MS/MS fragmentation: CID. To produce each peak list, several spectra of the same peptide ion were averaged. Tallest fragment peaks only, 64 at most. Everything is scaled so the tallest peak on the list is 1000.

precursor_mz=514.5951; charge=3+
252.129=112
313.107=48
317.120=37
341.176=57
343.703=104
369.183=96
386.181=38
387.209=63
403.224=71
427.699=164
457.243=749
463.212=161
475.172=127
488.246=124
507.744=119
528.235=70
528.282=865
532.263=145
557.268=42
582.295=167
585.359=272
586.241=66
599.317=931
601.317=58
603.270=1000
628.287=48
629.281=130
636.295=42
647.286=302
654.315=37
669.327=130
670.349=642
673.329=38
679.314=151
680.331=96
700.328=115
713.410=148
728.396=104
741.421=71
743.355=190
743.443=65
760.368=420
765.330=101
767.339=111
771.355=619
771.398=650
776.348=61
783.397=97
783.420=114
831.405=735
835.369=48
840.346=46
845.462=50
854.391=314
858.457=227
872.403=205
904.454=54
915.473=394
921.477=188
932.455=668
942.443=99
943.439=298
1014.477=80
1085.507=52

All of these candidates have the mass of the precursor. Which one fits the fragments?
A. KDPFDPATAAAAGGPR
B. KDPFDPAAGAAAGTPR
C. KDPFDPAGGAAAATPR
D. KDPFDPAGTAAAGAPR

The answer is A, KDPFDPATAAAAGGPR.

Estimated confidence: 99%
Interpreted peaks:
341.176	b3
369.183	y4-NH3
386.181	b7 2+
427.699	b8-H2O 2+
457.243	y5
463.212	b9-H2O 2+
475.172	DPFD internal
488.246	b4
507.744	b10 2+
528.235	PFDPA internal
528.282	y6
582.295	y7-NH3
586.241	b5-NH3
599.317	y7
603.270	b5
629.281	PFDPAT internal
670.349	y8
700.328	b6
743.355	a7
771.355	b7
771.398	y9
854.391	b8-H2O
872.403	b8
921.477	y11-H2O
943.439	b9
1014.477	b10
1085.507	b11